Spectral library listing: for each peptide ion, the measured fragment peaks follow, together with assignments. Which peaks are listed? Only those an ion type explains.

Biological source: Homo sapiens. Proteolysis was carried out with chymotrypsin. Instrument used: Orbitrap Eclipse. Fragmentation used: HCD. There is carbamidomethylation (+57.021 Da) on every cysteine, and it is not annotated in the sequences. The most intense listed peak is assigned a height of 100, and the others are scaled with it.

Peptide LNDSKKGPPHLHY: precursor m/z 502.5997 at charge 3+
{136.075, 80} [imm Y]
{182.081, 45} [y1]
{211.107, 18} [b2-NH3]
{228.134, 25} [b2]
{319.140, 97} [y2]
{464.908, 23} [y12³⁺]
{569.278, 44} [y4]
{582.320, 31} [y10²⁺]
{639.835, 44} [y11²⁺]
{666.335, 46} [y5]
{688.342, 57} [y12-NH3²⁺]
{696.855, 100} [y12²⁺]
{763.392, 32} [y6]
{820.411, 93} [y7]
{948.503, 57} [y8]
Confidence in the match: 0.99